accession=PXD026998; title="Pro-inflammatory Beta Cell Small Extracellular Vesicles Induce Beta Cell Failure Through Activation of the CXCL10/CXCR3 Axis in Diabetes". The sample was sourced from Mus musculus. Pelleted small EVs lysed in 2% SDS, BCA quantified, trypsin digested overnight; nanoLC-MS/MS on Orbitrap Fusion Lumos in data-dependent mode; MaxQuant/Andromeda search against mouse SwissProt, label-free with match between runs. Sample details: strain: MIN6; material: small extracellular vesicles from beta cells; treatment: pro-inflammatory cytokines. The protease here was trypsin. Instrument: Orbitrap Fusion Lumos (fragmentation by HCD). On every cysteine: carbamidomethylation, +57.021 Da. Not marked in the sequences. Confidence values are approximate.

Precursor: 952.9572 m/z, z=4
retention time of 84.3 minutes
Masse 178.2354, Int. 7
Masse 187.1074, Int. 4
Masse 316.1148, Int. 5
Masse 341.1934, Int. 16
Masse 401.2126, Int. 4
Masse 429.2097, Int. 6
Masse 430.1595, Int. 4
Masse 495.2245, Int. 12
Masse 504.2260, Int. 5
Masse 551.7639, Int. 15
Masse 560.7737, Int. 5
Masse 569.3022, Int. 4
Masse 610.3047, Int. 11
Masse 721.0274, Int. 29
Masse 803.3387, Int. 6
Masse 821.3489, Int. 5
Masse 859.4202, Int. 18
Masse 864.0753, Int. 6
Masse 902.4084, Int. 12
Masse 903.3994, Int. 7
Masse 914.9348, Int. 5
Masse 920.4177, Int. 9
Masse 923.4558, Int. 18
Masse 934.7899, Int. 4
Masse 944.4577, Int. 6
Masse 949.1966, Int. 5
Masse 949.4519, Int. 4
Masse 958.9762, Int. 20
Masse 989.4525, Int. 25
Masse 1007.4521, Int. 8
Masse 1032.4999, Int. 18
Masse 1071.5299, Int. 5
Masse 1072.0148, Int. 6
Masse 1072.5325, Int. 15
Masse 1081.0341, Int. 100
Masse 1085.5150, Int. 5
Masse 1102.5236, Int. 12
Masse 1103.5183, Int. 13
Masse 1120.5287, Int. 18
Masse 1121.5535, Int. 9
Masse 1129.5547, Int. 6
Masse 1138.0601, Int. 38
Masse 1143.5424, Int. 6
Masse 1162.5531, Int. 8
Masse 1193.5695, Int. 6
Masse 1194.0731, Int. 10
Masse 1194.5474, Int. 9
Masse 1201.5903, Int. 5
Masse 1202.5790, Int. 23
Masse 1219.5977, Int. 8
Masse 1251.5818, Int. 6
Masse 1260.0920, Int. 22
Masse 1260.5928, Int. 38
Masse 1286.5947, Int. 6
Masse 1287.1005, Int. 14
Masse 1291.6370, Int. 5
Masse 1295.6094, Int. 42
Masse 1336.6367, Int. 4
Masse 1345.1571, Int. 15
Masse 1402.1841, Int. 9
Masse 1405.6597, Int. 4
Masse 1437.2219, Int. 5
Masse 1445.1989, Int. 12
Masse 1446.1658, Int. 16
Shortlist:
#1 VSNGAGTM[Oxidation]SVSLVADENPFAQGALRSEDCFILDHGK (prob. 90%)
Calculated monoisotopic mass: 3807.7832 Da; Bonds covered: 17 of 35; Protein match: Gelsolin (GSN, Q3SX14); Protein positions: 252-287; Protein's organism: Bos taurus; Residues whose order the peaks leave open: V1-S2, N3-A5, G6-S9, G22-I31, L32-D33, H34-K36
Fragment ions:
y19++	1081.0341
y23++	1295.6094
y20++	1138.0601
y22++ isotope	1260.5928
y19+++	721.0274
b11-H2O	989.4525
y21++	1202.5790
y22++	1260.0920
y17++	958.9762
b12	1120.5287
y16++	923.4558
y18++	1032.4999
y15++	859.4202
y3	341.1934
y24++	1345.1571
y19-NH3++	1072.5325
y23-NH3++	1287.1005
b12-NH3	1103.5183
y26++	1445.1989
b10-H2O	902.4084
b12-H2O	1102.5236
y21-NH3++	1194.0731
b10	920.4177
b11	1007.4521
b13	1219.5977
b10-NH3	903.3994
y22-NH3++	1251.5818
y23-H2O++	1286.5947
y23+++	864.0753
b5	429.2097
b9-H2O	803.3387
y19-H2O++	1072.0148
y21-H2O++	1193.5695
y20-NH3++	1129.5547
y16-NH3++	914.9348
b9	821.3489
int. ADE	316.1148
b13-H2O	1201.5903
y5	569.3022
b2	187.1074
b15	1405.6597
int. ADEN	430.1595
a5	401.2126
y24-NH3++	1336.6367
y25+++	934.7899